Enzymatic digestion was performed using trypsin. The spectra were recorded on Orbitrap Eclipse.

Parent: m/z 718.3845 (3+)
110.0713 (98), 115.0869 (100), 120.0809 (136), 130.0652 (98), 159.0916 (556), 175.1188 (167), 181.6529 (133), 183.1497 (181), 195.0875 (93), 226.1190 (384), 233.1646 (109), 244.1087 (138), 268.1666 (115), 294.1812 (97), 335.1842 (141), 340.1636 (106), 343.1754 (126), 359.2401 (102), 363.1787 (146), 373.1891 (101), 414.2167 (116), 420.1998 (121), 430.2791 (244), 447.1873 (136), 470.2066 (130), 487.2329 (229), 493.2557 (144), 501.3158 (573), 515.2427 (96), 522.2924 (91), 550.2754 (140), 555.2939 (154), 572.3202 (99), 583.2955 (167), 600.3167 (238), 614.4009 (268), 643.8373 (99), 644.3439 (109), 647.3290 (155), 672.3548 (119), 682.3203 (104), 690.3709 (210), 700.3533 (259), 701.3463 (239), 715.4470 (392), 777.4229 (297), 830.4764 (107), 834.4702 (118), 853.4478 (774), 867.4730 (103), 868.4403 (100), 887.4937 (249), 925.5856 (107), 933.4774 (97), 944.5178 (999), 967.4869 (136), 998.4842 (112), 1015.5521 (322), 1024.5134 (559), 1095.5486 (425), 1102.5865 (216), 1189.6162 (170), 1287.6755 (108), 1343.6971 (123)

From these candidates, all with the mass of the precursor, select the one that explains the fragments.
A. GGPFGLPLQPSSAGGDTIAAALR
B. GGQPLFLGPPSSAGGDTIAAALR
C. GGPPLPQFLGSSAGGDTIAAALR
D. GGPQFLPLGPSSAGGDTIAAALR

The answer is D, GGPQFLPLGPSSAGGDTIAAALR.

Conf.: very strong, 99%
Peaks accounted for:
| m/z | ion |
|---|---|
| 944.5178 | y10 |
| 501.3158 | y5 |
| 715.4470 | y7 |
| 226.1190 | internal PQ |
| 1015.5521 | y11 |
| 777.4229 | y17++ |
| 614.4009 | y6 |
| 887.4937 | y9 |
| 430.2791 | y4 |
| 600.3167 | b6 |
| 487.2329 | b5 |
| 1102.5865 | y12 |
| 1189.6162 | y13 |
| 583.2955 | b6-NH3 |
| 175.1188 | y1 |
| 120.0809 | Imm-F |
| 470.2066 | b5-NH3 |
| 1343.6971 | y15 |
| 672.3548 | y15++ |
| 268.1666 | internal PLG |
| 644.3439 | y14++ 13C |
| 830.4764 | y8 |
| 340.1636 | b4 |
| 867.4730 | b9 |
| 359.2401 | y3 |
| 373.1891 | internal PQF |
| 643.8373 | y14++ |
| 572.3202 | a6 |
Probably co-isolated: VGWAGNPSFDLFK (2+, m/z 719.36): y2 294.1812, b3 343.1754, b4 414.2167, y4 522.2924, y7 853.4478, y8 967.4869, y9 1024.5134, y10 1095.5486